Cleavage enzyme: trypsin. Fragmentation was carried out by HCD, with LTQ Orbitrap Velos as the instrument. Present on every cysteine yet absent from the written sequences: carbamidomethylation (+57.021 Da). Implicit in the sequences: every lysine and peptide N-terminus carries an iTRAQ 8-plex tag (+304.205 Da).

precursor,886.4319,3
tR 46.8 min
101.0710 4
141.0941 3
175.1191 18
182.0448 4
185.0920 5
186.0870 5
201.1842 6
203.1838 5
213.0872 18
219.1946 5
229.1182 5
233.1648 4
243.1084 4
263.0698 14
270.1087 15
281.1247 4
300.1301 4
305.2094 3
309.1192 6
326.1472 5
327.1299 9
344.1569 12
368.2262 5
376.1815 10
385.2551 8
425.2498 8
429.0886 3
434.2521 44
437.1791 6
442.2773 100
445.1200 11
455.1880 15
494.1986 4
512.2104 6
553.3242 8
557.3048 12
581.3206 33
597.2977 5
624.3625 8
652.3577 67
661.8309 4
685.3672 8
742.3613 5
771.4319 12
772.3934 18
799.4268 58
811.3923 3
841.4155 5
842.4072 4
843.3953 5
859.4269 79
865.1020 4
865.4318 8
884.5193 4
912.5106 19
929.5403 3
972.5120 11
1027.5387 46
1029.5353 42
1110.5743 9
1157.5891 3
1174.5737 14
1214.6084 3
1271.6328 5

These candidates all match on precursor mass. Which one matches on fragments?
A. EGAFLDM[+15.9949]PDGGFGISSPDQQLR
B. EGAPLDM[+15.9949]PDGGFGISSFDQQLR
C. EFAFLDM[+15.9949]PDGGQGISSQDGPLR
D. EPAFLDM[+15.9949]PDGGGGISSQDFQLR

Answer C: EFAFLDM[+15.9949]PDGGQGISSQDGPLR. Series b and y, matched ions: 2 for A, 2 for B, 20 for C and 2 for D.

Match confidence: 99%
Explained peaks: 442.2773: y4; 859.4269: y8; 652.3577: b3; 799.4268: b4; 1027.5387: b6; 434.2521: b1; 1029.5353: y10; 581.3206: b2; 912.5106: b5; 213.0872: PD internal; 175.1191: y1; 772.3934: y7; 270.1087: PDG internal; 455.1880: PDGGQ internal; 1174.5737: b7; 263.0698: DM[+15.9949] internal; 557.3048: y5; 771.4319: a4; 972.5120: y9; 376.1815: FLD internal; 327.1299: PDGG internal; 1110.5743: b7-CH4SO; 865.4318: precursor-CH4SO+++ M+1; 624.3625: a3; 553.3242: a2; 385.2551: y3; 685.3672: y6; 425.2498: y4-NH3; 512.2104: PDGGQG internal; 742.3613: y15++; 185.0920: PD-CO internal; 1271.6328: b8; 368.2262: y3-NH3; 841.4155: y8-H2O; 229.1182: LD internal; 186.0870: GQ internal; 842.4072: y8-NH3; 300.1301: GGQG internal; 865.1020: precursor-CH4SO+++; 101.0710: Imm-Q; 884.5193: a5; 243.1084: GGQ internal; 305.2094: tag ion; 1214.6084: y12; 1157.5891: y11